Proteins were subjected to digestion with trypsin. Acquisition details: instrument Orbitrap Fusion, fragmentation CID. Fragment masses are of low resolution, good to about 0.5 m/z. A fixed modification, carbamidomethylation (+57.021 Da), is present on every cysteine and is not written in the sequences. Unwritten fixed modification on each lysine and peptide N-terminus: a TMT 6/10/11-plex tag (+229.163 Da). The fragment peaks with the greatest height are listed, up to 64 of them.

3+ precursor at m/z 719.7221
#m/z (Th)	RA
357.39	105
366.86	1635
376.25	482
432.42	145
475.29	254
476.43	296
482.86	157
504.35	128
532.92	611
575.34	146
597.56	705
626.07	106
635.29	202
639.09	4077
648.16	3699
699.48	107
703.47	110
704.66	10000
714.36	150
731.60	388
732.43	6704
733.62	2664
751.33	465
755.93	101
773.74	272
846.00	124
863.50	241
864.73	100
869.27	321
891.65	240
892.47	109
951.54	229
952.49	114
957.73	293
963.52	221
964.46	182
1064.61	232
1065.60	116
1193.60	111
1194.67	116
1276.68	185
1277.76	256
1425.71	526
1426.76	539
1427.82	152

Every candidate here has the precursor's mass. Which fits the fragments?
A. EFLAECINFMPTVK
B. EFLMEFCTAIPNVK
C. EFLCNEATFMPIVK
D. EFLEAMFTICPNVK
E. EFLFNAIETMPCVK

Pick E, EFLFNAIETMPCVK. b and y ions matched to peaks: 6 for A, 3 for B, 6 for C, 3 for D and 15 for E.

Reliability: very high
Matched peaks:
376.25: y1
475.29: y2
635.29: y3
732.43: y4
366.86: y4++
1277.76: y9
951.54: b6
476.43: b6++
1064.61: b7
532.92: b7++
1193.60: b8
597.56: b8++
648.16: b9++
1425.71: b10
704.66: b10-H2O++
639.09: b9-H2O++ or y9++
733.62: y4 isotope
952.49: b6 isotope
1065.60: b7 isotope
1426.76: b10 isotope